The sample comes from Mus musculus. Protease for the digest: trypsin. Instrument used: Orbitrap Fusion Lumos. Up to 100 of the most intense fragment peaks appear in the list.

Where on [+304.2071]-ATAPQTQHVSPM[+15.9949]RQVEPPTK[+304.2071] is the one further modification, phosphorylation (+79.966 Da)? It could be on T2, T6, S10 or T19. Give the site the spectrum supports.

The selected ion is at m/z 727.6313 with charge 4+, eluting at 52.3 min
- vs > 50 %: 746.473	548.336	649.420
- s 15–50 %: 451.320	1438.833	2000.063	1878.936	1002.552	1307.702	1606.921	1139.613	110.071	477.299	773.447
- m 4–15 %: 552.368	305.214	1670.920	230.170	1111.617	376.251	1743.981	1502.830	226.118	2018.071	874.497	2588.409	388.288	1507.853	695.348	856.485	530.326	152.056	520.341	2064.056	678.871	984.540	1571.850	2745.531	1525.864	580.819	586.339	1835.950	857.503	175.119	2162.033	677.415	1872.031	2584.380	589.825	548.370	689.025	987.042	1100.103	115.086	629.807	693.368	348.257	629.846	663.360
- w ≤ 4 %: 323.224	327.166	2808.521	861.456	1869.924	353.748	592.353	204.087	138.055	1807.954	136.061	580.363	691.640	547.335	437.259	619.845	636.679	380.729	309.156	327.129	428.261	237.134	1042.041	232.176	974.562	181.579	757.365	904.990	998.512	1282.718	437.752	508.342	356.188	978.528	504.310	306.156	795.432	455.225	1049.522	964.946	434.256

Putting the modification on S10 matches b6 at 874.497, b7 at 1002.552 and b8 at 1139.613; putting it on T6 does not. There is a fit between b3 at 548.336, b7 at 1002.552 and b8 at 1139.613 and S10, and none between b3 at 548.336, b7 at 1002.552 and b8 at 1139.613 and T2. Placement on S10 fits y2 at 552.368, y3 at 649.420 and y4 at 746.473; placement on T19 does not. S10 is the site: [+304.2071]-ATAPQTQHVS[+79.9663]PM[+15.9949]RQVEPPTK[+304.2071].

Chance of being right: 99%
Fragment assignments:
746.473,y4
548.336,b3
649.420,y3
451.320,y1
1438.833,y10-CH4SO
1002.552,b7
1307.702,b10-H3PO4
1139.613,b8
110.071,immonium H
477.299,b2
773.447,b5
552.368,y2
305.214,tag ion
1670.920,y12-H3PO4
1111.617,a8
376.251,b1
1502.830,y10
226.118,internal-PQ
874.497,b6
856.485,b6-H2O
530.326,b3-H2O
520.341,a3
2064.056,b16-H3PO4
984.540,b7-H2O
1571.850,y11-H3PO4
1835.950,b14-H3PO4
857.503,y5-H2O
2162.033,b16
348.257,a1
327.166,internal-PQT
1869.924,b14-CH4SO
619.845,b9 2+
309.156,internal-PQT-H2O
237.134,internal-HV
974.562,a7
757.365,internal-PM[+15.9949]RQVE
455.225,internal-PQTQ